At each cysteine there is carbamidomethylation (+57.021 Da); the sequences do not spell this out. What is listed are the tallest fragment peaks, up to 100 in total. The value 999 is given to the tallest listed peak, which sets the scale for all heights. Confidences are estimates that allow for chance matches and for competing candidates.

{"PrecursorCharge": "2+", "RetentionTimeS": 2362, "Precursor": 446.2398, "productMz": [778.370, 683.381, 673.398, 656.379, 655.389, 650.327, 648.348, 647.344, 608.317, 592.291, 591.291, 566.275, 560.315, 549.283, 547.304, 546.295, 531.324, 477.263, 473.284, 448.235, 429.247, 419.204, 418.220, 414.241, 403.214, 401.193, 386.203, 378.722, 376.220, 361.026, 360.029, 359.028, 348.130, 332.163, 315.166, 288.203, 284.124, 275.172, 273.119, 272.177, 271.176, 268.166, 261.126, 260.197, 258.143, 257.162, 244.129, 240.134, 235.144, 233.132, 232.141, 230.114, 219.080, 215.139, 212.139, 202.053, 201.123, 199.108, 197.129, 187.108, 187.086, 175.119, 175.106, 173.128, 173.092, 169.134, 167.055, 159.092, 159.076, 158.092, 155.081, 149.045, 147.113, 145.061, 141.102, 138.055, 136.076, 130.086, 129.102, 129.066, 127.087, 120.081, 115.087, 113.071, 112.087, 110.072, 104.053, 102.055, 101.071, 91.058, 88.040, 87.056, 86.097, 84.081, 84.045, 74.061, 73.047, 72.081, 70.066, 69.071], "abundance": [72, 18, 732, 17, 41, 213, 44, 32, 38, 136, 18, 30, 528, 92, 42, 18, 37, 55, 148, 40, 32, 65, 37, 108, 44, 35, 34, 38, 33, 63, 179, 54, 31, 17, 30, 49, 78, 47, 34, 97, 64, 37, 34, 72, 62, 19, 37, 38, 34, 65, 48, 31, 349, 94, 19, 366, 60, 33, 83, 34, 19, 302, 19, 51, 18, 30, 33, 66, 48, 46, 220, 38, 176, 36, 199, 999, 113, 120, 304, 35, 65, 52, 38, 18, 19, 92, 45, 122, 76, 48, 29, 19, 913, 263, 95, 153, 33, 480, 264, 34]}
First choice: AM(+15.99)LSGQLR [60%]; or AM(+15.99)LSANIR [35%]
The fragments do not clearly separate these candidates.
Observed mass: 890.465 Da
Fragment ions for the first candidate: {"86.10": "L/I immonium", "673.40": "y6", "560.32": "y5", "219.08": "b2", "175.12": "y1", "155.08": "b2-64", "473.28": "y4", "414.24": "precursor-64(2+)", "84.05": "Q-17 immonium", "101.07": "Q immonium", "271.18": "y2-17", "258.14": "int. LSG", "288.20": "y2", "158.09": "y1-17", "104.05": "M immonium", "655.39": "y6-18", "240.13": "int. LSG-18", "268.17": "b3-64", "386.20": "int. LSGQ", "273.12": "int. SGQ", "112.09": "R-17 immonium", "656.38": "y6-17", "332.16": "b3"}

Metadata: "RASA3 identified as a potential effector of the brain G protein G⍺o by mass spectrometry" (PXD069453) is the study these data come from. Taxon: Mus musculus. Conditions of this sample: material: whole brain lysate immunoprecipitate; treatment: control IgG IP; extract: gel plug in-gel tryptic digest. Enzymatic digestion was performed using trypsin. Measured on Q Exactive Plus.